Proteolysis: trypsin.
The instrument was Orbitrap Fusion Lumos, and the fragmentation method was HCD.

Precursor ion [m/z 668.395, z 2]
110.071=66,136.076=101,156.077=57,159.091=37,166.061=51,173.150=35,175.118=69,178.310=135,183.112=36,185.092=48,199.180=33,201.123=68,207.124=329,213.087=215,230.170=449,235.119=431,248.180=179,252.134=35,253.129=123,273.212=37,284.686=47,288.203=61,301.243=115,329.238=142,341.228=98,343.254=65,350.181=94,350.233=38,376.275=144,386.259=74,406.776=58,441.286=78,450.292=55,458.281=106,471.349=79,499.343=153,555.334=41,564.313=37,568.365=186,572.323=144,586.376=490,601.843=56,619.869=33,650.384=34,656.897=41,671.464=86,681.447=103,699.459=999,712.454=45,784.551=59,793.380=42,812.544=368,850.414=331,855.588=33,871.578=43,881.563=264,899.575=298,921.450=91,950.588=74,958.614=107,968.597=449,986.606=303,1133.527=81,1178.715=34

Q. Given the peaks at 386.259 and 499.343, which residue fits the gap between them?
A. For a gap of 113.084, the match is leucine or isoleucine (L/I), with residue mass 113.084.

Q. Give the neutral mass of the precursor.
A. (m/z − 1.00728) × 2 = 1334.775 Da.

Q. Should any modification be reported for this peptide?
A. Yes, it has a TMT 6/10/11-plex tag on the N-terminus.

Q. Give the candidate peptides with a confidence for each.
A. (tmt)-VGISLLSSPHP (99%)

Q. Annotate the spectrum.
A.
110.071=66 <H immonium>,136.076=101 <n/a>,156.077=57 <n/a>,159.091=37 <n/a>,166.061=51 <n/a>,173.150=35 <n/a>,175.118=69 <n/a>,178.310=135 <n/a>,183.112=36 <IS-H2O internal>,185.092=48 <SP internal>,199.180=33 <n/a>,201.123=68 <IS internal>,207.124=329 <n/a>,213.087=215 <n/a>,230.170=449 <cleaved tag>,235.119=431 <y2-H2O+>,248.180=179 <n/a>,252.134=35 <n/a>,253.129=123 <y2+>,273.212=37 <n/a>,284.686=47 <n/a>,288.203=61 <n/a>,301.243=115 <a1+>,329.238=142 <b1+>,341.228=98 <n/a>,343.254=65 <n/a>,350.181=94 <y3+>,350.233=38 <n/a>,376.275=144 <n/a>,386.259=74 <b2+>,406.776=58 <n/a>,441.286=78 <n/a>,450.292=55 <n/a>,458.281=106 <n/a>,471.349=79 <a3+>,499.343=153 <b3+>,555.334=41 <n/a>,564.313=37 <n/a>,568.365=186 <b4-H2O+>,572.323=144 <n/a>,586.376=490 <b4+>,601.843=56 <n/a>,619.869=33 <n/a>,650.384=34 <n/a>,656.897=41 <n/a>,671.464=86 <a5+>,681.447=103 <b5-H2O+>,699.459=999 <b5+>,712.454=45 <n/a>,784.551=59 <a6+>,793.380=42 <n/a>,812.544=368 <b6+>,850.414=331 <n/a>,855.588=33 <n/a>,871.578=43 <a7+>,881.563=264 <b7-H2O+>,899.575=298 <b7+>,921.450=91 <n/a>,950.588=74 <n/a>,958.614=107 <a8+>,968.597=449 <b8-H2O+>,986.606=303 <b8+>,1133.527=81 <n/a>,1178.715=34 <n/a>

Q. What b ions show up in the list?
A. b1, b2, b3, b4, b5, b6, b7 and b8.

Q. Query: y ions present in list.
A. y2 and y3.